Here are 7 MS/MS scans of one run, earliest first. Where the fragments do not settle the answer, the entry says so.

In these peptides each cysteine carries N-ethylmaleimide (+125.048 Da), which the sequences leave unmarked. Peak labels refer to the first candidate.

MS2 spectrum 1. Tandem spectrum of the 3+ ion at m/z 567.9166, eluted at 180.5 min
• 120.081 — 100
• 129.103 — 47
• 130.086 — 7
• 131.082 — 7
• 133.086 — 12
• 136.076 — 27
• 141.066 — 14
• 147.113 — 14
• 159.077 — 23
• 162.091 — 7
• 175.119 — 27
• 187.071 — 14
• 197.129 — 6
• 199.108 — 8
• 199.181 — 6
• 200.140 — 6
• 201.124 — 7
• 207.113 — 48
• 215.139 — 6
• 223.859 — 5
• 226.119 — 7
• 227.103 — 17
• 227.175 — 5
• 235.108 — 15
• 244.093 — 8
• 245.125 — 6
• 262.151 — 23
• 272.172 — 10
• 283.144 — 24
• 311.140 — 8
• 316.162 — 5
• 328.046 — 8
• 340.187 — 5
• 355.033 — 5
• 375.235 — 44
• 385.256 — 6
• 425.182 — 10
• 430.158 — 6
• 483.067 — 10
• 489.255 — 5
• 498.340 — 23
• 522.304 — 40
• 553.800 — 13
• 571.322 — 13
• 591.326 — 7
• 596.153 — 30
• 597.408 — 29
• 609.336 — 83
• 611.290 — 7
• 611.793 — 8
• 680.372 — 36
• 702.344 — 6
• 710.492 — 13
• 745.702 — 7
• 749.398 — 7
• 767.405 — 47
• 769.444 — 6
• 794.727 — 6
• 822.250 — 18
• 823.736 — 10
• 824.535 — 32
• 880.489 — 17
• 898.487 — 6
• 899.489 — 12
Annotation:
m/z 175.119: y1
m/z 262.151: y2
m/z 375.235: y3
m/z 522.304: y4
m/z 609.336: y5
m/z 680.372: y6
m/z 767.405: y7
m/z 880.489: y8
m/z 553.800: y10^2+
m/z 187.071: b2
m/z 483.067: b4
m/z 596.153: b5
m/z 822.250: b7
m/z 245.125: y2-NH3
m/z 591.326: y5-H2O
m/z 749.398: y7-H2O
m/z 159.077: a2
m/z 199.108: int PE-CO
m/z 201.124: int LS
m/z 207.113: int SF-CO
m/z 227.103: int PE
m/z 235.108: int SF
m/z 244.093: int EN
m/z 340.187: int IPE
m/z 120.081: imm(F)
Proposed sequence: GENEIPELSASFLSR, carrying an iron(III) ion in place of three protons (+52.911 Da) at an undetermined site
ID confidence: 90%

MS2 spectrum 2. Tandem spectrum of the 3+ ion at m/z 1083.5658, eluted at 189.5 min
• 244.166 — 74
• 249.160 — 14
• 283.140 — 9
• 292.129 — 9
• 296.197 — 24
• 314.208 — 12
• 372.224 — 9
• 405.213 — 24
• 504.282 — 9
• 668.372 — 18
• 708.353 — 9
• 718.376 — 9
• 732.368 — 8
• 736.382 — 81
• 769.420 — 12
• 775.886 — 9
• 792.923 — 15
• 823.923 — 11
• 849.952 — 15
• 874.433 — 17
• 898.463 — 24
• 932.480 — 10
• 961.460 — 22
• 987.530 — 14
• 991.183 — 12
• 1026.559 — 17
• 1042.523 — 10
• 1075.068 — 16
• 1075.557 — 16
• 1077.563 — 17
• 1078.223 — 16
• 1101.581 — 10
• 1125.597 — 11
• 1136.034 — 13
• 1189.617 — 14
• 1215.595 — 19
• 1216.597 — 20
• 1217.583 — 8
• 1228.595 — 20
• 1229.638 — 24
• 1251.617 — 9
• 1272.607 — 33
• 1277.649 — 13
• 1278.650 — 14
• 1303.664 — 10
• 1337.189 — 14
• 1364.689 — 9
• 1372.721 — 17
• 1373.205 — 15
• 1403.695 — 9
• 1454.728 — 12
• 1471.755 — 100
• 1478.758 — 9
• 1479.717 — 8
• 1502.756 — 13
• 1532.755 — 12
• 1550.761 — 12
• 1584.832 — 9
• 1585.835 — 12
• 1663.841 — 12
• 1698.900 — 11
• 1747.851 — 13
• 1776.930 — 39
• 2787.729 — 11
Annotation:
m/z 244.166: y2
m/z 668.372: y7
m/z 769.420: y8
m/z 898.463: y9
m/z 1026.559: y10
m/z 1189.617: y11
m/z 1303.664: y12
m/z 1471.755: y14
m/z 736.382: y14^2+
m/z 1584.832: y15
m/z 792.923: y15^2+
m/z 1229.638: y22^2+
m/z 1337.189: y24^2+
m/z 991.183: y27^3+
m/z 405.213: b3
m/z 504.282: b4
m/z 1277.649: b11
m/z 732.368: b12^2+
m/z 1550.761: b13
m/z 775.886: b13^2+
m/z 1663.841: b14
m/z 1776.930: b15
m/z 1502.756: b27^2+
m/z 1454.728: y14-NH3
m/z 1532.755: b13-H2O
m/z 249.160: a2
m/z 1077.563: precursor-NH3^3+
m/z 283.140: int PAN
m/z 292.129: int YQ
m/z 296.197: int SIL-H2O
m/z 314.208: int SIL
m/z 1278.650: b11 iso1
m/z 1585.835: y15 iso1
Proposed sequence: LYQVATNPFKDWSILPANYKETPANAAPK via the M+1 peak
ID confidence: 99%

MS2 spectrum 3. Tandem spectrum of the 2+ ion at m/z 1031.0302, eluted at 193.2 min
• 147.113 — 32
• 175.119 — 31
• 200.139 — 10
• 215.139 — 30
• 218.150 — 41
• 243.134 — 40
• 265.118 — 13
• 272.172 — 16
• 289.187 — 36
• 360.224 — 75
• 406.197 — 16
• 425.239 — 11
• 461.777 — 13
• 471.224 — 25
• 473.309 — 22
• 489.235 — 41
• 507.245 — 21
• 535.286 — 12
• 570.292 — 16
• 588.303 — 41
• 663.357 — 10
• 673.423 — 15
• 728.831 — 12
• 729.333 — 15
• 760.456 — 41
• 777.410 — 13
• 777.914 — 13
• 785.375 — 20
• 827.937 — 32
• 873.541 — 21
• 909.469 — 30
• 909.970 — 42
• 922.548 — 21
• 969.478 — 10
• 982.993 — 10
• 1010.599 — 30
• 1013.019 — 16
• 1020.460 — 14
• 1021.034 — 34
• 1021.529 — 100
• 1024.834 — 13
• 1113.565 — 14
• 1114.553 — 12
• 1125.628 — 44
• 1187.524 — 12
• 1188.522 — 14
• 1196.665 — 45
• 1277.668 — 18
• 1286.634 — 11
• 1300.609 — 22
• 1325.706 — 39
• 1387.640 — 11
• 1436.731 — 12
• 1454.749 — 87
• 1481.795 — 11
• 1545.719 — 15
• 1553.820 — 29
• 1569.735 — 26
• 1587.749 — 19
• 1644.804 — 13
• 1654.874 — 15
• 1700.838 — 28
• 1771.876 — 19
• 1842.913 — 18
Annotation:
m/z 147.113: y1
m/z 218.150: y2
m/z 289.187: y3
m/z 360.224: y4
m/z 473.309: y5
m/z 673.423: y7
m/z 760.456: y8
m/z 873.541: y9
m/z 1010.599: y10
m/z 1125.628: y11
m/z 1196.665: y12
m/z 1325.706: y13
m/z 663.357: y13^2+
m/z 1454.749: y14
m/z 1553.820: y15
m/z 777.410: y15^2+
m/z 1654.874: y16
m/z 827.937: y16^2+
m/z 909.469: y17^2+
m/z 243.134: b2
m/z 406.197: b3
m/z 507.245: b4
m/z 1187.524: b10
m/z 1300.609: b11
m/z 1387.640: b12
m/z 1587.749: b14
m/z 1700.838: b15
m/z 1771.876: b16
m/z 1842.913: b17
m/z 200.139: y2-H2O
m/z 1436.731: y14-H2O
m/z 489.235: b4-H2O
m/z 588.303: b5-H2O
m/z 728.831: b13-H2O^2+
m/z 1569.735: b14-H2O
m/z 785.375: b14-H2O^2+
m/z 215.139: a2
m/z 1021.529: precursor-H2O^2+
m/z 265.118: int YT
m/z 729.333: b13-H2O^2+ iso1
m/z 777.914: y15^2+ iso1
m/z 909.970: y17^2+ iso1
m/z 1188.522: b10 iso1
Proposed sequence: ELYTVEEADHLSSLIAAAK via the M+1 peak
ID confidence: 99%

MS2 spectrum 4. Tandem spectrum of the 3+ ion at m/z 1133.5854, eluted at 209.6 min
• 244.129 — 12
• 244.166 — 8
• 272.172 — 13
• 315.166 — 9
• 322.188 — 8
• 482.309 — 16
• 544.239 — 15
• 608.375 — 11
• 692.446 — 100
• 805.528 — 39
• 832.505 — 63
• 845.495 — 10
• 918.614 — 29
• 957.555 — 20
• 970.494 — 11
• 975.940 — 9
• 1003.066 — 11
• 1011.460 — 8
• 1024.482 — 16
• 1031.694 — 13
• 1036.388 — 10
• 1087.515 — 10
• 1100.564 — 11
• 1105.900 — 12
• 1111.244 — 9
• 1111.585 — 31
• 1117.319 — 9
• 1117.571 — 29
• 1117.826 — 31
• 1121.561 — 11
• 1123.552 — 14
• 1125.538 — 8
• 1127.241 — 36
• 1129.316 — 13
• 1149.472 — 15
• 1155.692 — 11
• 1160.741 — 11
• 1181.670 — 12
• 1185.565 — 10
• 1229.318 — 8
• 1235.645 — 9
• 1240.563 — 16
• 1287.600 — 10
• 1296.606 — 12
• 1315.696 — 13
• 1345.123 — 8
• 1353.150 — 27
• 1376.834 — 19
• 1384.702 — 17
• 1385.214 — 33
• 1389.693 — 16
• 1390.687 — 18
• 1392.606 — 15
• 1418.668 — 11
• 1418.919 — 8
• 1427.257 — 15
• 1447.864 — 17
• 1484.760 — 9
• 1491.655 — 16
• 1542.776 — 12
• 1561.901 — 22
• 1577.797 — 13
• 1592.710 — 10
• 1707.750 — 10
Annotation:
m/z 272.172: y2
m/z 482.309: y4
m/z 692.446: y6
m/z 805.528: y7
m/z 918.614: y8
m/z 1031.694: y9
m/z 1160.741: y10
m/z 1376.834: y12
m/z 1447.864: y13
m/z 1561.901: y14
m/z 845.495: y15^2+
m/z 1003.066: y18^2+
m/z 1427.257: y26^2+
m/z 1484.760: y27^2+
m/z 244.129: b2
m/z 315.166: b3
m/z 544.239: b5
m/z 1036.388: b9
m/z 1149.472: b10
m/z 1392.606: b13
m/z 1491.655: b14
m/z 1592.710: b15
m/z 1707.750: b16
m/z 1296.606: b24^2+
m/z 1353.150: b25^2+
m/z 1287.600: b24-H2O^2+
m/z 1111.585: precursor-CH4SO^3+
m/z 1127.241: precursor-NH3^3+
Proposed sequence: DKANDTM[Oxidation]EDISGVVTDKNASEELLLPLPLPR via the M+2 peak
ID confidence: 99%

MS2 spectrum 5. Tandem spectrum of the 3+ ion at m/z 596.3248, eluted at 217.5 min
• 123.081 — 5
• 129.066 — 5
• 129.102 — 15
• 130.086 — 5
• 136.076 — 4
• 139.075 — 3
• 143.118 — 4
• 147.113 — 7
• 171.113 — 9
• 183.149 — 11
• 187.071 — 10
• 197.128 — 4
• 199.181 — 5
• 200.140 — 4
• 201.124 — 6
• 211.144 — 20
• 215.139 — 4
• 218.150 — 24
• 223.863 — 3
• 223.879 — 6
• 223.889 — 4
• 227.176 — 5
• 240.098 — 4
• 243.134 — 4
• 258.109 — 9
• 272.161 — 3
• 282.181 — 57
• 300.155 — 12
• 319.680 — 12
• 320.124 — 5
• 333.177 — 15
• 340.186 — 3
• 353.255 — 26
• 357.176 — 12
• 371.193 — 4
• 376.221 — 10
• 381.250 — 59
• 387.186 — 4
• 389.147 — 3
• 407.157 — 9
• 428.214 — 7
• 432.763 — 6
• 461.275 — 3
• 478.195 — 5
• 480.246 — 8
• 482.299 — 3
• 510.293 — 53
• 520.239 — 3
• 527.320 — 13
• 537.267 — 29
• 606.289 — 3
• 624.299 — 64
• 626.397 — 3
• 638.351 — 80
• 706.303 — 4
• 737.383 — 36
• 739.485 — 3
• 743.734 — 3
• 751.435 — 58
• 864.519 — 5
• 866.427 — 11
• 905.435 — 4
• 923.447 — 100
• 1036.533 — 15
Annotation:
m/z 147.113: y1
m/z 218.150: y2
m/z 333.177: y3
m/z 480.246: y4
m/z 537.267: y5
m/z 624.299: y6
m/z 737.383: y7
m/z 866.427: y8
m/z 923.447: y9
m/z 1036.533: y10
m/z 211.144: b2
m/z 282.181: b3
m/z 381.250: b4
m/z 510.293: b5
m/z 638.351: b6
m/z 751.435: b7
m/z 864.519: b8
m/z 129.102: y1-H2O
m/z 130.086: y1-NH3
m/z 200.140: y2-H2O
m/z 201.124: y2-NH3
m/z 520.239: y5-NH3
m/z 606.289: y6-H2O
m/z 905.435: y9-H2O
m/z 183.149: a2
m/z 353.255: a4
m/z 482.299: a5
m/z 143.118: int AV-CO
m/z 171.113: int AV
m/z 187.071: int GE
m/z 199.181: int LL-CO
m/z 215.139: int EI-CO
m/z 227.176: int LL
m/z 240.098: int EQ-H2O
m/z 243.134: int EI
m/z 258.109: int EQ
m/z 300.155: int AVE
m/z 320.124: int GFD
m/z 357.176: int VEQ
m/z 371.193: int EQL
m/z 387.186: int GEIS
m/z 407.157: int SGFD
m/z 428.214: int AVEQ
Proposed sequence: [Delta:H(2)C(2)]-LAAVEQLLGEISGFDAK
ID confidence: 90%

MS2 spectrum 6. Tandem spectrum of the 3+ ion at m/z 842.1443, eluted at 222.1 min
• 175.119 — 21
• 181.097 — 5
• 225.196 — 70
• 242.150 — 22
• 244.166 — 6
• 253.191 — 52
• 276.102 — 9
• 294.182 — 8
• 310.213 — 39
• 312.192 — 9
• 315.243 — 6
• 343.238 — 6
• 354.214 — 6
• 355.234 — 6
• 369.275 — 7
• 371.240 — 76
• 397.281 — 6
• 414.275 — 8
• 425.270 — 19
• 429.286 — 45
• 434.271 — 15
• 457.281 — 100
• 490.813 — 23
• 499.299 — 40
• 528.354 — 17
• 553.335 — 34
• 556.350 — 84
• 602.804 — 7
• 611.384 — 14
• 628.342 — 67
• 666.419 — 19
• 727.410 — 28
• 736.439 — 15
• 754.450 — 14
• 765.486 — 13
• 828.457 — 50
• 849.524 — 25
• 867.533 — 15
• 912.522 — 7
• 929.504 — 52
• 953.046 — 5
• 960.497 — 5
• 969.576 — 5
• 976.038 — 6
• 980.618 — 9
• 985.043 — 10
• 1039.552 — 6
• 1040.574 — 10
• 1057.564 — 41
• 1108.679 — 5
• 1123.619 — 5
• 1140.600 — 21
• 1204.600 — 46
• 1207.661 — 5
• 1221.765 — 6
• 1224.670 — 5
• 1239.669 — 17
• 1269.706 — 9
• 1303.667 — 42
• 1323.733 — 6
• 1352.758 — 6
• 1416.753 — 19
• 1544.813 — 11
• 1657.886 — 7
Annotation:
m/z 175.119: y1
m/z 371.240: y3
m/z 499.299: y4
m/z 628.342: y5
m/z 727.410: y6
m/z 828.457: y7
m/z 929.504: y8
m/z 1057.564: y9
m/z 1204.600: y10
m/z 602.804: y10^2+
m/z 1303.667: y11
m/z 1416.753: y12
m/z 1544.813: y13
m/z 1657.886: y14
m/z 985.043: y17^2+
m/z 253.191: b2
m/z 310.213: b3
m/z 457.281: b4
m/z 556.350: b5
m/z 754.450: b7
m/z 867.533: b8
m/z 980.618: b9
m/z 1108.679: b10
m/z 1221.765: b11
m/z 354.214: y3-NH3
m/z 1039.552: y9-H2O
m/z 1140.600: y10-CH4SO
m/z 1239.669: y11-CH4SO
m/z 1352.758: y12-CH4SO
m/z 953.046: y17-CH4SO^2+
m/z 976.038: y17-H2O^2+
m/z 736.439: b7-H2O
m/z 849.524: b8-H2O
m/z 225.196: a2
m/z 429.286: a4
m/z 528.354: a5
m/z 242.150: int LQ
m/z 276.102: int M[Oxidation]Q
m/z 294.182: int PTI-H2O
m/z 312.192: int PTI
m/z 355.234: int ILQ
m/z 553.335: int PTILQ
m/z 666.419: int PTILQI
Proposed sequence: [Delta:H(2)C(2)]-IIGFVPTILQIVM[Oxidation]QTTVEQPVR
ID confidence: 60%

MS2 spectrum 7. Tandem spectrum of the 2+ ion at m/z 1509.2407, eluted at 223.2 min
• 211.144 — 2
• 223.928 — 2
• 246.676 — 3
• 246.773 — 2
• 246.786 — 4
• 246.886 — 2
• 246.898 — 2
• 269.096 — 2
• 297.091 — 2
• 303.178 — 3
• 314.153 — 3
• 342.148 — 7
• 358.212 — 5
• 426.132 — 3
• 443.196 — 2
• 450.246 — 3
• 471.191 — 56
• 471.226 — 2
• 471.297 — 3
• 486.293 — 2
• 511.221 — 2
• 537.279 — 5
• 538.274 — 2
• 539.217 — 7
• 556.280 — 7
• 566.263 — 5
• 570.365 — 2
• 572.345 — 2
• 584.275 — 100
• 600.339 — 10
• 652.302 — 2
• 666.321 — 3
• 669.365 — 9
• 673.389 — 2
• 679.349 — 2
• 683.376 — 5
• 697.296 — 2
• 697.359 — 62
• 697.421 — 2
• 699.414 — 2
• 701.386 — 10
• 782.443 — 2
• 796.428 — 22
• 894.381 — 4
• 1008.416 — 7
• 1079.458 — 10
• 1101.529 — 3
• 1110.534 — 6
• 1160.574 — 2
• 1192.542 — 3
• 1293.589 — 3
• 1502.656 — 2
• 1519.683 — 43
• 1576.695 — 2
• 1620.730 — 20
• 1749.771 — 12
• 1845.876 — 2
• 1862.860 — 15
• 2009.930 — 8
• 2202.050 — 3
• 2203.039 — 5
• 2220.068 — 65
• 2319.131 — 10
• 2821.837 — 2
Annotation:
m/z 303.178: y2
m/z 450.246: y3
m/z 537.279: y4
m/z 666.321: y5
m/z 894.381: y6
m/z 1008.416: y7
m/z 1079.458: y8
m/z 1192.542: y9
m/z 1293.589: y10
m/z 1519.683: y12
m/z 1620.730: y13
m/z 1749.771: y14
m/z 1862.860: y15
m/z 2009.930: y16
m/z 2220.068: y18
m/z 1110.534: y18^2+
m/z 2319.131: y19
m/z 342.148: b2
m/z 471.191: b3
m/z 584.275: b4
m/z 697.359: b5
m/z 796.428: b6
m/z 1502.656: y12-NH3
m/z 2202.050: y18-H2O
m/z 2203.039: y18-NH3
m/z 1101.529: y18-H2O^2+
m/z 566.263: b4-H2O
m/z 679.349: b5-H2O
m/z 314.153: a2
m/z 443.196: a3
m/z 556.280: a4
m/z 669.365: a5
m/z 211.144: int PL
m/z 358.212: int PLF
m/z 471.297: int PLFL
m/z 600.339: int PLFLE
m/z 701.386: int PLFLET
Proposed sequence: CLELIVPLFLETPETLANCESFQR via the M+2 peak
ID confidence: 90%

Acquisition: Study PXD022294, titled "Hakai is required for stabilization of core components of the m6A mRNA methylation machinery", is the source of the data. The origin of the sample is Drosophila melanogaster. Recorded for this sample: strain: S2R+; material: cells; genotype: control knockdown (lacZ dsRNA). The digestion used trypsin. Instrument = Q Exactive Plus; fragmentation = HCD.